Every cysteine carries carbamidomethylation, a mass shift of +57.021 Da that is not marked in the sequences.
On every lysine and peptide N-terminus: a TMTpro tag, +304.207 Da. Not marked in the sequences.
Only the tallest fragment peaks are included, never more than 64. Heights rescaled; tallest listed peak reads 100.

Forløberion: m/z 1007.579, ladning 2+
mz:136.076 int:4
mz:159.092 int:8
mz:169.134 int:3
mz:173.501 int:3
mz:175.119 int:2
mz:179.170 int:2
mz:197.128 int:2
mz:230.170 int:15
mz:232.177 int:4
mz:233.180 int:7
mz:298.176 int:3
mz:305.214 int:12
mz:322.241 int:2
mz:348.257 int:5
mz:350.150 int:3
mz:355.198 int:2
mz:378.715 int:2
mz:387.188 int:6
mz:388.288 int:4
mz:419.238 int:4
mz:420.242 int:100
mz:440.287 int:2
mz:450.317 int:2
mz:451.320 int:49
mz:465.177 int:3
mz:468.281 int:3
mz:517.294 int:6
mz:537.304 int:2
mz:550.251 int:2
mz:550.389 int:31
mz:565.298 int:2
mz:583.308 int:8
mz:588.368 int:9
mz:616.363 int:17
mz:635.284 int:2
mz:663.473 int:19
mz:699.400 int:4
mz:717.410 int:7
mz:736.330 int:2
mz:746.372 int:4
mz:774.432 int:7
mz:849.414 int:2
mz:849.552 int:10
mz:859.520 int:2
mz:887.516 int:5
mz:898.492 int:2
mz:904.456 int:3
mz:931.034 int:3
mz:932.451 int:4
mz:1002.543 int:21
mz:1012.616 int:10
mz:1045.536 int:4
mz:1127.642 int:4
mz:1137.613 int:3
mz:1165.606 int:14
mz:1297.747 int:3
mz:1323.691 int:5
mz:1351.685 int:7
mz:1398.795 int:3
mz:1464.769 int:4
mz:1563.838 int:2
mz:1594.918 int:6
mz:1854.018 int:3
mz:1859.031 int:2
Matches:
#1 DPVTGLDYWIVK, probability 99%
Calculated mass: 2013.1432 Da; Bond coverage: 11 of 11; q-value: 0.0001; Source protein: Dipeptidyl peptidase 1 (Ctsc, P80067); Residues: 414-425; Taxon: Rattus norvegicus; Precursor neutral mass: 2013.143 Da
Fragment annotation: 136.076 immonium Y, 159.092 immonium W, 169.134 internal PV-CO, 197.128 internal PV, 298.176 internal PVT, 305.214 tag ion, 350.150 internal YW, 355.198 internal PVTG, 387.188 internal TGLD, 420.242 b1, 451.320 y1, 465.177 internal DYW, 468.281 internal PVTGL, 517.294 b2, 550.389 y2, 583.308 internal PVTGLD, 588.368 a3, 616.363 b3, 663.473 y3, 699.400 b4-H2O, 717.410 b4, 774.432 b5, 849.552 y4, 859.520 a6, 887.516 b6, 1002.543 b7, 1012.616 y5, 1127.642 y6, 1137.613 a8, 1165.606 b8, 1297.747 y8, 1323.691 a9, 1351.685 b9, 1398.795 y9, 1464.769 b10, 1563.838 b11, 1594.918 y11

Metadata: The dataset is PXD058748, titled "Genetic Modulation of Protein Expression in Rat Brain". Source species: Rattus norvegicus. Recorded for this sample: material: whole brain. Digest: trypsin. MS instrument: Orbitrap Fusion | fragmentation: HCD.